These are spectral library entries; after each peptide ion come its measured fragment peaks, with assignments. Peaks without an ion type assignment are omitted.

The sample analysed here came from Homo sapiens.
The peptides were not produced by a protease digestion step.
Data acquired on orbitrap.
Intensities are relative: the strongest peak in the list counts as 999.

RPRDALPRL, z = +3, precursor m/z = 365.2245
132.102 117 y1
205.636 68 b3++
237.136 104 b2-NH3
254.162 210 b2
254.636 78 b4-NH3++
368.229 143 y3-NH3
385.257 495 y3
403.737 72 b7++
460.771 69 y8-NH3++
498.342 136 y4
508.264 345 b4-NH3
525.290 596 b4
553.312 109 internal PRDAL
569.378 229 y5
579.301 242 b5-NH3
596.327 181 b5
650.365 113 internal PRDALP
684.402 75 y6
692.384 80 b6-NH3
937.560 562 y8
1093.660 999 precursor
Posterior probability: 99%

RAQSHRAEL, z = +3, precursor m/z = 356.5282
132.102 204 y1
200.151 95 a2
228.146 323 b2
243.135 71 y2-H2O
328.210 202 a3
415.243 135 a4
443.238 132 b4
488.284 237 y4
580.296 79 b5
625.344 208 y5
694.365 187 y6-H2O
708.402 117 a6
712.377 131 y6
719.373 489 b6-NH3
736.398 755 b6
779.441 364 a7
790.408 206 b7-NH3
807.434 106 b7
908.483 999 a8
919.445 88 b8-NH3
936.478 520 b8
Posterior probability: 99%

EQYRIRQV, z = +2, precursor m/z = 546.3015
136.076 126 Imm-Y
228.135 23 y2-H2O
229.119 19 y2-NH3
240.099 63 b2-H2O
241.082 18 b2-NH3
258.109 44 b2
385.222 19 y3-NH3
402.248 34 y3
403.163 14 b3-H2O
515.331 62 y4
559.263 36 b4-H2O
577.275 30 b4
654.407 64 y5-NH3
690.360 15 b5
817.470 180 y6-NH3
828.456 36 b6-H2O
829.426 54 b6-NH3
834.497 22 y6
846.460 149 b6
945.532 18 y7-NH3
957.497 36 b7-NH3
962.556 79 y7
974.518 171 b7
1091.602 999 precursor
Posterior probability: 99%

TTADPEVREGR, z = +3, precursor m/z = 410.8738
158.093 25 y1-NH3
175.108 78 a2
175.119 130 y1
185.093 43 b2-H2O
199.108 25 internal PE-CO
203.103 31 b2
227.103 31 internal PE
232.141 48 y2
361.184 13 y3
599.328 55 y5-NH3
611.319 19 internal PEVRE
616.354 180 y5
668.338 14 internal PEVREG
728.372 57 y6-NH3
825.421 146 y7-NH3
842.450 999 y7
957.476 48 y8
1028.512 98 y9
1129.561 53 y10
Posterior probability: 99%

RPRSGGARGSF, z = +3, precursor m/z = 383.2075
120.081 341 Imm-F
166.087 191 y1
205.636 47 b3++
237.134 40 b2-NH3
253.118 36 y2
254.162 75 b2
341.692 56 b7++
377.204 39 precursor-H2O+++
377.533 72 precursor-NH3+++
393.235 49 b3-NH3
537.282 49 y5
594.303 103 y6
651.321 100 y7
738.353 171 y8
821.448 150 b8-NH3
895.490 127 b9
965.504 132 b10-NH3
974.478 134 y10-NH3
991.509 619 y10
1147.606 999 precursor
Posterior probability: 99%